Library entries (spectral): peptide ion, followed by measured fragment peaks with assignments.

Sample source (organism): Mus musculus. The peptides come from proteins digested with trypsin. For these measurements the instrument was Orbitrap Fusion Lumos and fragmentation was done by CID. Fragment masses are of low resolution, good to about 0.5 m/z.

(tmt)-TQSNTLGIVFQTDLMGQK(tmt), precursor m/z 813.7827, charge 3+
376.3 20 y1
377.2 4 y1 M+1
466.3 3
492.2 4
504.4 10 y2
505.4 3 y2 M+1
523.0 9 b8^2
544.3 7 y3-NH3
561.3 52 y3
562.3 15 y3 M+1
572.6 22 b9^2
591.3 5
592.3 3
618.4 4
646.1 8
649.3 3
692.4 17 y4
693.5 5 y4 M+1
701.6 4
704.2 3
736.6 4
751.7 4
760.2 6
761.0 20
762.2 3
774.2 2
781.1 3
786.9 3
793.2 3
802.4 28
805.3 4 y5
818.3 3
835.3 3
846.2 6
856.8 3
866.0 9 b14-H2O^2 or b14-NH3^2
874.8 67 b14^2
876.4 100
912.3 4
920.3 9 y6
921.3 9
922.4 3
931.4 12 b7
932.4 3 b7 M+1
940.4 39 b15^2
960.0 3
968.8 12 b16^2
1020.3 3
1021.5 7 y7
1022.5 4 y7 M+1
1023.7 4
1024.6 5
1033.1 11
1044.5 21 b8
1045.7 18
1143.6 18 b9
1144.6 14 b9 M+1
1145.7 3
1279.6 2
1290.7 4 b10
1291.7 4
1297.5 3
1418.8 3 b11
1419.9 3
Probability: 0.99

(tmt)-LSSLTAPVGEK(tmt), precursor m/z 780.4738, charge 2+
230.2 8
315.1 4 a1
343.3 10 b1
376.2 16 y1
402.2 2 a2
430.3 6 b2
489.4 4 a3
499.3 3 b3-H2O
505.4 3 y2
517.3 13 b3
561.4 3
562.4 18 y3
602.3 6 a4
612.2 7 b4-H2O
615.2 2
630.3 21 b4
632.3 3
633.2 5
661.3 4 y4
687.4 9
701.8 3
703.3 3
708.3 2
713.4 10 b5-H2O
716.4 2
731.4 33 b5
732.4 2 b5 M+1
736.3 4
740.4 5 y5-H2O
744.2 5
744.9 2
747.6 3
748.9 2
750.2 5
752.3 13
753.2 3
757.3 5
758.5 100 y5
762.3 17
764.5 2
765.5 3
768.6 4
771.5 34 precursor-H2O^2
784.4 11 b6-H2O
802.4 32 b6
803.3 2 b6 M+1
829.4 24 y6
930.5 30 y7
998.5 10 b8
999.6 2 b8 M+1
1043.7 8 y8
1055.6 4 b9
1071.4 4
1091.2 2
1130.6 9 y9
1184.6 13 b10
1202.7 3
1217.8 24 y10
1330.9 7
1401.9 15
1402.9 14
1403.8 6
1404.8 6
1405.9 10
Probability: 0.99

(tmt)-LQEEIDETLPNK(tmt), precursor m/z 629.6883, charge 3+
294.4 10 y3^2
328.1 6
350.8 2
376.3 6 y1
420.3 4
490.5 5 y2
508.5 4
521.3 3
543.4 5
544.2 6
561.8 2
571.1 2
580.3 3
585.3 36 b8-H2O^2
586.3 5
587.3 88 y3
588.4 10 y3 M+1
593.5 4
594.3 16 b8^2
598.8 3
600.0 5
601.2 3
606.6 9
607.4 7
608.5 4
609.5 3
611.9 100
614.4 7
615.5 5
616.5 3
617.6 16
618.8 3
620.7 12
622.2 10
623.7 3
641.8 55 b9-H2O^2
644.3 2
650.8 22 b9^2
651.7 5
663.9 3
666.8 4
669.0 3
672.3 3
674.1 3
675.2 2
681.7 3
684.3 3
690.8 4
700.1 4
702.5 3
720.3 9
726.2 3
729.4 4 b4
744.5 4
745.5 4
756.5 2 b11^2
763.8 3
787.2 3
788.1 5
789.1 5
821.2 3
842.4 12 b5
1169.6 10 b8-H2O
1300.7 7 b9
Probability: 0.99

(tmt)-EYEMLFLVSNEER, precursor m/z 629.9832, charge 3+
304.3 5
376.3 9
416.3 6
423.9 5 y7^2
433.2 6 y3
448.2 11 b5^2
473.4 14
489.0 5
497.3 9 y8^2
521.8 64 b6^2
522.6 6
530.3 6
535.7 4
547.2 27 y4
548.1 6 y4 M+1
557.5 6
568.8 4
571.3 4
573.2 6
577.0 4
578.3 100 b7^2
584.0 5
586.1 6
587.1 5
590.9 5
592.3 7
594.9 6
600.5 5
601.6 5
604.8 12
607.8 5
611.5 4
612.3 10
613.1 6
614.8 6
617.2 10 y5-NH3
618.4 24
621.0 31
623.0 5
640.2 8
657.3 6
665.0 27
669.3 11
671.3 32 b9^2
672.6 23
701.3 4
704.1 5
715.4 6
716.5 8
733.3 46 y6
756.8 5
765.6 6
766.7 6
769.9 77
782.3 11 b4
793.0 16 b11^2
797.3 5
846.3 11 y7
853.1 13
895.4 27 b5
993.5 6 y8
1042.4 28 b6
1043.6 5 b6 M+1
1155.5 7 b7
Probability: 0.99